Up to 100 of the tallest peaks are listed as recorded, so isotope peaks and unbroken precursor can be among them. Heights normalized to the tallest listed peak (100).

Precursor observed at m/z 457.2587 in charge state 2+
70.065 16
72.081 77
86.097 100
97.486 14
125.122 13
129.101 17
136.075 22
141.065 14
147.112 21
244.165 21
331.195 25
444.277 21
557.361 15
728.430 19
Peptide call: GGAGNIISPK [secure, 99%]
PTMs: none; Molecular formula: C39H68N12O13; Calculated monoisotopic mass: 912.5029 Da; Explained intensity: 64%; Bonds covered: 6 of 9; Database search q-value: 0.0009; From protein: Protein PAR32 (PAR32, Q12515); Residues: 239-248; Taxon: Saccharomyces cerevisiae; Stretches of unproven order: G1-A3, G4-N5
Fragment ions: 70.065: imm. P, 86.097: imm. L/I, 129.101: y1-H2O, 147.112: y1, 244.165: y2, 331.195: y3, 444.277: y4, 557.361: y5, 728.430: y7

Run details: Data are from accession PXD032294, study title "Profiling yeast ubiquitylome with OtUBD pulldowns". The analysed material came from Saccharomyces cerevisiae. The sample: material: whole cell lysate, affinity pulldown eluate; medium: YPD; time: mid-exponential phase. Protease used: trypsin. These spectra were measured on Q Exactive.